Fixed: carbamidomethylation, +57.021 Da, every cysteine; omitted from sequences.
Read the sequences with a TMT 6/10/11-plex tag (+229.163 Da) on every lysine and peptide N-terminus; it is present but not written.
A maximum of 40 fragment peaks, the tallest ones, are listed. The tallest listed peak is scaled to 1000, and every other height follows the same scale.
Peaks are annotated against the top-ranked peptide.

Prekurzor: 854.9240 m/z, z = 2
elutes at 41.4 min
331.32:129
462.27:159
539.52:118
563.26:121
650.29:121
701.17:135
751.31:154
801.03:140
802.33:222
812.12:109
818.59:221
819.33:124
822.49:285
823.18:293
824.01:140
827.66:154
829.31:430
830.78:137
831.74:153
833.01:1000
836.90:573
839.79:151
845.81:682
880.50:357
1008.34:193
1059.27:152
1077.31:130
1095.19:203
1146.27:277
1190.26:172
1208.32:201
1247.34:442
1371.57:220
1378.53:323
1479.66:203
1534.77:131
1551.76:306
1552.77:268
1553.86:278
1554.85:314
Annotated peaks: 701.17 = y5; 829.31 = y6; 1059.27 = y8; 1146.27 = y9; 1247.34 = y10; 1378.53 = y11; 331.32 = b1; 462.27 = b2; 563.26 = b3; 650.29 = b4; 751.31 = b5; 880.50 = b6; 1008.34 = b7; 1095.19 = b8; 1208.32 = b9; 1371.57 = b10; 1534.77 = b11; 1077.31 = b8-H2O; 845.81 = parent-H2O²⁺
Candidate: TMTSTEQSLYYR
Match confidence: high
Mods: only the fixed ones | Chemical formula: C71[13C]4H118N17[15N]O25S | Cleavages seen: 11 of 11 | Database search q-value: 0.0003 | Protein: Protein GREB1 (GREB1, Q4ZG55) | Organism: Homo sapiens | Observed mass: 1707.833 Da

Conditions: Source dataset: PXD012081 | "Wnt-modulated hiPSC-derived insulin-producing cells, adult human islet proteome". Derived from Homo sapiens. The sample: run type: fraction series; material: hiPSC-derived pancreatic endocrine cells and adult pancreatic islets (mixed in TMT pool); extract: basic pH reversed-phase peptide fraction. The protease here was trypsin. Fragmentation: CID; instrument: Orbitrap Fusion. Fragments were measured at unit resolution, so match them within 0.5 m/z.